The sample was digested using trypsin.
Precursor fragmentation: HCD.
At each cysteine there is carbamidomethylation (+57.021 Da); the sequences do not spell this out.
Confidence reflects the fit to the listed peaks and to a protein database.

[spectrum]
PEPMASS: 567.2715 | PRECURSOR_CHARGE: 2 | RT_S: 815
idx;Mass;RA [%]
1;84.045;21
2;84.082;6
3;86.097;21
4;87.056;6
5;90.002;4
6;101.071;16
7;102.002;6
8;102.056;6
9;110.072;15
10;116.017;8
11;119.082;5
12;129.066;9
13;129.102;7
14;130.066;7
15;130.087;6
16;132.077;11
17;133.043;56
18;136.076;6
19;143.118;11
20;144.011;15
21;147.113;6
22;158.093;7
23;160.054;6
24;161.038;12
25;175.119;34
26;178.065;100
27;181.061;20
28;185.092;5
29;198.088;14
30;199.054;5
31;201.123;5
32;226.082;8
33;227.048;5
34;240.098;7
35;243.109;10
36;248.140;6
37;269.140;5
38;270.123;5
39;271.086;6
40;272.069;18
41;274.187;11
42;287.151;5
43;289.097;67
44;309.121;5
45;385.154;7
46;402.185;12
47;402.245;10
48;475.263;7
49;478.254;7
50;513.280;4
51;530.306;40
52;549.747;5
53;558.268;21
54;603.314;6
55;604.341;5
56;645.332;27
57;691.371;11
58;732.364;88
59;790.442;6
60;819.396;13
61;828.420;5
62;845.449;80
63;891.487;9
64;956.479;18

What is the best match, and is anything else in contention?
CQLSDQQVR
Confidence in the match: secure

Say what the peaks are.
84.045 (Q-NH3 immonium), 86.097 (L/I immonium), 101.071 (Q immonium), 133.043 (a1), 158.093 (y1-NH3), 175.119 (y1), 201.123 (internal-LS), 271.086 (b2-H2O), 272.069 (b2-NH3), 274.187 (y2), 289.097 (b2), 385.154 (b3-NH3), 402.185 (b3), 402.245 (y3), 478.254 (y8-H2O^2+), 513.280 (y4-NH3), 530.306 (y4), 558.268 (parent-H2O^2+), 645.332 (y5), 732.364 (y6), 828.420 (y7-NH3), 845.449 (y7), 956.479 (y8-NH3)